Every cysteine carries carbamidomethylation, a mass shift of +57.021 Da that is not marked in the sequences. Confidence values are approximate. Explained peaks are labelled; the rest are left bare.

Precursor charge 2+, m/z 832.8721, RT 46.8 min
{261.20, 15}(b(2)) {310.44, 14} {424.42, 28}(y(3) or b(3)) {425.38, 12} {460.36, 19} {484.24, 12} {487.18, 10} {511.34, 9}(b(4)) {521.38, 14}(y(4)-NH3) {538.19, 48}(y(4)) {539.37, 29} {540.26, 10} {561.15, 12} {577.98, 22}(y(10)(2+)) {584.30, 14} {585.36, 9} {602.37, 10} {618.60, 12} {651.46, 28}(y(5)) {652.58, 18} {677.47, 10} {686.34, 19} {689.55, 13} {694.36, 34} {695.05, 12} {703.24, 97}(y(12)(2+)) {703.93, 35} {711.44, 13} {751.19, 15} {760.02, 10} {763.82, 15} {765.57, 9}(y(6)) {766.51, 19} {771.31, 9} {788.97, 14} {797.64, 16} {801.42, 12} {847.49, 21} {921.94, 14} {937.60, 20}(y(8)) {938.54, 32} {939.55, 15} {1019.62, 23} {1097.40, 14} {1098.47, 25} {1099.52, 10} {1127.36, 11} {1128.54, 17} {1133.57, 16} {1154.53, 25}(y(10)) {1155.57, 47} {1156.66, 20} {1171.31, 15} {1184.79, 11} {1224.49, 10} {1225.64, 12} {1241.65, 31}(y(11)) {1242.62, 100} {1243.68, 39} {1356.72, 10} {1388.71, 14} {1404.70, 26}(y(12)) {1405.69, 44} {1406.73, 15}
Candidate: FIYSGCDGNLNNYK, probability 0.99
Modifications: only the fixed ones | Molecular formula: C73H105N19O24S | Monoisotopic mass: 1663.7301 Da | Mass error: -0.2 ppm | Explained intensity: 28%

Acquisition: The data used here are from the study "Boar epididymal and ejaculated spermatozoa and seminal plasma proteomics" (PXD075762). Origin (species): Sus scrofa domesticus. Sample conditions: strain: Pietrain; material: epididymal spermatozoa; health: mature fertile; fraction: gel band 14; extract: SDS extraction, SDS-PAGE in-gel tryptic digest. For digestion, trypsin was used. Setup: LTQ Orbitrap Velos, CID. Fragment m/z values are accurate only to about 0.5.